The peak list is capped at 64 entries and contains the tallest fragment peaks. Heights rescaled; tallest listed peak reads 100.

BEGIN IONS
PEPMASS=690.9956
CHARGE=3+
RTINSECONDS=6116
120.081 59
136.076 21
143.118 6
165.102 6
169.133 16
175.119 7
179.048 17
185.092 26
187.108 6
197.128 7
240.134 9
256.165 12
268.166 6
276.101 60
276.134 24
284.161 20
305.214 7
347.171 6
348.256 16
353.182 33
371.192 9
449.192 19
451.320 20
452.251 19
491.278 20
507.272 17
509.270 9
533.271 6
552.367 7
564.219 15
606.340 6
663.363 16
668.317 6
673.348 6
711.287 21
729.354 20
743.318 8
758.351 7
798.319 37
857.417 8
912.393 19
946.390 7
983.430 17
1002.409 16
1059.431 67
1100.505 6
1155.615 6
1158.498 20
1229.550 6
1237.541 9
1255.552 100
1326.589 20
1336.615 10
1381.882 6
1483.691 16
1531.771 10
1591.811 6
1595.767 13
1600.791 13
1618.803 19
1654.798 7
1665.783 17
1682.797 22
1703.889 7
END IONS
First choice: [+42.0106]-AAVSVFQAPVGGFSFDNC[+57.0215]R (99%)
Calculated mass: 2069.9629 Da; Matched intensity: 53%; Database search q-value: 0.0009; Protein's organism: Rattus norvegicus; Residues whose order the peaks leave open: A1-A2, V5-Q7, G12-F13, N17-C18
Annotated peaks: 175.119 = y1, 449.192 = y3, 564.219 = y4, 711.287 = y5, 798.319 = y6, 1002.409 = y8, 1059.431 = y9, 1158.498 = y10, 1255.552 = y11, 1326.589 = y12, 185.092 = b2, 284.161 = b3, 371.192 = b4, 1237.541 = y11-H2O, 353.182 = b4-H2O, 452.251 = b5-H2O, 256.165 = a3, 169.133 = internal-PV-CO, 187.108 = internal-VS, 197.128 = internal-PV, 268.166 = internal-APV, 276.134 = internal-FQ, 347.171 = internal-FQA, 120.081 = immonium F

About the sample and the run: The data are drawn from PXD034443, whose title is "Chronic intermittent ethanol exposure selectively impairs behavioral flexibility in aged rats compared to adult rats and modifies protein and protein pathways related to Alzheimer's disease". Sample species: Rattus norvegicus. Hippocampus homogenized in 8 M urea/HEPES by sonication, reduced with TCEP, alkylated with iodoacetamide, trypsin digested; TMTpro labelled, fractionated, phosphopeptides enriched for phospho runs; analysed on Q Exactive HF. Conditions of this sample: material: hippocampus; time: aged (70 weeks old at start); tmt mix: ethanol gavage and water gavage rats; fraction: 2. The digestion used trypsin. Instrument: Q Exactive HF.